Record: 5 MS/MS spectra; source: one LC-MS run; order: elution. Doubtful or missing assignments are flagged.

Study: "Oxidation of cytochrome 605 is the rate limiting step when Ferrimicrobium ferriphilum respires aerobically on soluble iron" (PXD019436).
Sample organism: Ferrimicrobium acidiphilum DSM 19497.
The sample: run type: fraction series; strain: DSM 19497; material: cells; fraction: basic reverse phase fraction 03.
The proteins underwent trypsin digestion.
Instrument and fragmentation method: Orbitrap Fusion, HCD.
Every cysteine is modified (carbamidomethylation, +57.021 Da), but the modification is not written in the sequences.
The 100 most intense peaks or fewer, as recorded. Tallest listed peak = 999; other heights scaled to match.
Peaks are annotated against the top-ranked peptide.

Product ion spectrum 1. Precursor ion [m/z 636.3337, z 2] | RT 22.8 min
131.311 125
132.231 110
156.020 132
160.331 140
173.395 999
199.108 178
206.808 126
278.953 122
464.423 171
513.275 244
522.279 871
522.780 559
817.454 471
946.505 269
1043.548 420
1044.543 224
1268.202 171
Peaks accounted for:
| m/z | ion |
|---|---|
| 817.454 | y7 |
| 946.505 | y8 |
| 1043.548 | y9 |
| 522.279 | y9++ |
| 513.275 | y9-H2O++ |
| 522.780 | y9++ isotope |
| 1044.543 | y9 isotope |
Peptide: EVPESQVTVQR
How sure: 90%

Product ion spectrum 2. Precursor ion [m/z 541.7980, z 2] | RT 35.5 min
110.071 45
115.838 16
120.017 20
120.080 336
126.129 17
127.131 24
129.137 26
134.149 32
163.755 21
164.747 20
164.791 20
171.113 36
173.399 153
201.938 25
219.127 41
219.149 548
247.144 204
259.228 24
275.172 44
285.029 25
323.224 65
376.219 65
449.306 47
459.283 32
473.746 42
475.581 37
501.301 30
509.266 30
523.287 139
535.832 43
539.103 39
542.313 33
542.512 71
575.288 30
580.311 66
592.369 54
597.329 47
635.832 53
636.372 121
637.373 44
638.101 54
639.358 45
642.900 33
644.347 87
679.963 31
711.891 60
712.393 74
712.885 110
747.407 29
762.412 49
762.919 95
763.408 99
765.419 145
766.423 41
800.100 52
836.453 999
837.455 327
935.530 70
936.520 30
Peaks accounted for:
| m/z | ion |
|---|---|
| 275.172 | y3 |
| 376.219 | y4 |
| 523.287 | y5 |
| 636.372 | y6 |
| 765.419 | y7 |
| 836.453 | y8 |
| 935.530 | y9 |
| 247.144 | b2 |
| 747.407 | y7-H2O |
| 219.149 | a2 |
| 171.113 | internal-VA |
| 120.080 | imm F |
| 637.373 | y6 isotope |
| 766.423 | y7 isotope |
| 837.455 | y8 isotope |
Peptide: FVAEIFTGAK
How sure: 99%

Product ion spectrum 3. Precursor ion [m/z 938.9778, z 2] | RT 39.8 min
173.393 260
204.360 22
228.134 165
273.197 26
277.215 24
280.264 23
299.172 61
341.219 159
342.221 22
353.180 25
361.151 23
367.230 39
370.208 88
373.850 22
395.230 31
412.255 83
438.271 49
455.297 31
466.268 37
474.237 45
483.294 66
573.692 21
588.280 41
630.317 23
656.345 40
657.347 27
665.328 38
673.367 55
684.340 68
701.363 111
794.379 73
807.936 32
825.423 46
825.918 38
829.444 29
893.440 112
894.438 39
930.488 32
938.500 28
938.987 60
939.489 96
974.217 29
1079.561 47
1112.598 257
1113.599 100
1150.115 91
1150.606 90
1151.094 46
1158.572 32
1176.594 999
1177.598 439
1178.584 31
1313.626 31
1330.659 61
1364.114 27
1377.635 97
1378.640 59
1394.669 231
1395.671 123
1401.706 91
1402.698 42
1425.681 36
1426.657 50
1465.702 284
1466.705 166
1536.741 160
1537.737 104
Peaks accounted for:
| m/z | ion |
|---|---|
| 665.328 | y5 |
| 794.379 | y6 |
| 893.440 | y7 |
| 1176.594 | y10 |
| 1394.669 | y11 |
| 1465.702 | y12 |
| 1536.741 | y13 |
| 825.423 | y14++ |
| 228.134 | b2 |
| 341.219 | b3 |
| 412.255 | b4 |
| 483.294 | b5 |
| 701.363 | b6 |
| 829.444 | y7-CH4SO |
| 1112.598 | y10-CH4SO |
| 1158.572 | y10-H2O |
| 1330.659 | y11-CH4SO |
| 1377.635 | y11-NH3 |
| 1401.706 | y12-CH4SO |
| 395.230 | b4-NH3 |
| 466.268 | b5-NH3 |
| 684.340 | b6-NH3 |
| 455.297 | a5 |
| 673.367 | a6 |
| 299.172 | internal-NLA |
| 361.151 | internal-AAW[+31.9898] |
| 370.208 | internal-NLAA |
| 474.237 | internal-LAAW[+31.9898] |
| 342.221 | b3 isotope |
| 825.918 | y14++ isotope |
| 894.438 | y7 isotope |
| 1113.599 | y10-CH4SO isotope |
| 1177.598 | y10 isotope |
| 1378.640 | y11-NH3 isotope |
| 1395.671 | y11 isotope |
| 1402.698 | y12-CH4SO isotope |
| 1466.705 | y12 isotope |
| 1537.737 | y13 isotope |
Peptide: LNLAAW[+31.9898]PSVVETM[+15.9949]IER
How sure: 90%

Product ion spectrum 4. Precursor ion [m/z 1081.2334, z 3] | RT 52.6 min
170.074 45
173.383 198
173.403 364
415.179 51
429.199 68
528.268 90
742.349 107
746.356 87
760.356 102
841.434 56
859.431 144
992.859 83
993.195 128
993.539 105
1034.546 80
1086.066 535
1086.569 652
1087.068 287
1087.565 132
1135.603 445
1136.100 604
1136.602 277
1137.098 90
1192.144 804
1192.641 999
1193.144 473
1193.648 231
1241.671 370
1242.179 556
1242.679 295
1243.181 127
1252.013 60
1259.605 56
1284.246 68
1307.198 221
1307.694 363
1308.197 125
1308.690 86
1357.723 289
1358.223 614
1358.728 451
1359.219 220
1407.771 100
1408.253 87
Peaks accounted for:
| m/z | ion |
|---|---|
| 1034.546 | y9 |
| 1086.066 | y20++ |
| 1135.603 | y21++ |
| 1192.144 | y22++ |
| 1241.671 | y23++ |
| 1307.198 | y24++ |
| 1357.723 | y25++ |
| 429.199 | b4 |
| 528.268 | b5 |
| 760.356 | b7 |
| 859.431 | b8 |
| 746.356 | y6-NH3 |
| 742.349 | b7-H2O |
| 1086.569 | y20++ isotope |
| 1087.068 | y20++ 2nd isotope |
| 1087.565 | y20++ 3rd isotope |
| 1136.100 | y21++ isotope |
| 1136.602 | y21++ 2nd isotope |
| 1137.098 | y21++ 3rd isotope |
| 1192.641 | y22++ isotope |
| 1193.144 | y22++ 2nd isotope |
| 1193.648 | y22++ 3rd isotope |
| 1242.179 | y23++ isotope |
| 1242.679 | y23++ 2nd isotope |
| 1243.181 | y23++ 3rd isotope |
| 1307.694 | y24++ isotope |
| 1308.197 | y24++ 2nd isotope |
| 1308.690 | y24++ 3rd isotope |
| 1358.223 | y25++ isotope |
| 1358.728 | y25++ 2nd isotope |
| 1359.219 | y25++ 3rd isotope |
Peptide: IADEVTMVIVPDLVTAATRPDGTIDLAMWK
How sure: 90%

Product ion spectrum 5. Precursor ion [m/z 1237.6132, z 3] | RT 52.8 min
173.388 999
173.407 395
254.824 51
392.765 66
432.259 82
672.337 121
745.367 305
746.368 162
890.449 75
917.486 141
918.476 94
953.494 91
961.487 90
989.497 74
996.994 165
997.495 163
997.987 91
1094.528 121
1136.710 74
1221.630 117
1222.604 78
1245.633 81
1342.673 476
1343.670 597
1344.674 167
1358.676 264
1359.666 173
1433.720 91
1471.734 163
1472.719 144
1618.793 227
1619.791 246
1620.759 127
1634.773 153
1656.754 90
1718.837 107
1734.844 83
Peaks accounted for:
| m/z | ion |
|---|---|
| 432.259 | y4 |
| 917.486 | y8 |
| 1343.670 | y12 |
| 672.337 | y12++ |
| 1472.719 | y13 |
| 1619.791 | y14 |
| 1718.837 | y15 |
| 1221.630 | b10 |
| 961.487 | b16++ |
| 996.994 | b17++ |
| 1094.528 | y19-NH3++ |
| 989.497 | b8-H2O |
| 745.367 | b13-NH3++ |
| 997.495 | b17++ isotope |
| 1344.674 | y12 isotope |
Peptide: RLFNM[+15.9949]VETTILDGTQWAVFEPN[+0.9840]DVGLWEGVTR
How sure: 60%
Next best: RLFNM[+15.9949]VETTILDGTQWAVFEPNDVGLWEGVTR selected as M+1 (confidence 10%)